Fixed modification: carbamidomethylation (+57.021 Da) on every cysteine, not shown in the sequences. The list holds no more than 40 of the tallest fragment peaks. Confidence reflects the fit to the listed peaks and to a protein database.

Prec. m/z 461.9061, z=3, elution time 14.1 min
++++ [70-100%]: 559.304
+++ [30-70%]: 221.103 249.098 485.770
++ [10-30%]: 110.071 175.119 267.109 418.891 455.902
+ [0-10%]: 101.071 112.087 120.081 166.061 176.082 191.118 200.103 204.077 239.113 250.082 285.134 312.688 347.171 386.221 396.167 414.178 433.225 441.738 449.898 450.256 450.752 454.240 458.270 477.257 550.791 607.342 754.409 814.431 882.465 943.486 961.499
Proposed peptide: EHFAQFGHVRR (secure)
Formula: C62H90N22O15; Calculated mass: 1382.6956 Da; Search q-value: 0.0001; Protein: SRA stem-loop-interacting RNA-binding protein, mitochondrial (SLIRP, Q9GZT3); Location: 37-47; Organism: Homo sapiens; Measured neutral mass: 1382.696 Da; Order taken from the database: A4-Q5, G7-R10
Labelled peaks: 559.304: y9++; 485.770: y8++; 249.098: b2-H2O+; 110.071: immonium H; 267.109: b2+; 418.891: y10+++; 175.119: y1+; 455.902: prec-H2O+++; 550.791: y9-NH3++; 120.081: immonium F; 754.409: y6-NH3+; 450.256: internal GHVR; 396.167: b3-H2O+; 607.342: y5-NH3+; 477.257: y8-NH3++; 386.221: y6++; 101.071: immonium Q; 239.113: a2+; 414.178: b3+; 441.738: y7-NH3++; 285.134: internal HF; 112.087: immonium R-NH3; 200.103: internal AQ; 882.465: y7-NH3+; 312.688: y5++; 347.171: internal FAQ

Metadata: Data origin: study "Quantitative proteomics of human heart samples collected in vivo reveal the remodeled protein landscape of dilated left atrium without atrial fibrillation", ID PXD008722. organism=Homo sapiens. Conditions of this sample: material: right atrium biopsy; clinical group: mitral valve regurgitation; fraction: 6. Proteins were cut into peptides with trypsin. Mass spectrometer: Q Exactive. Fragmentation method: HCD.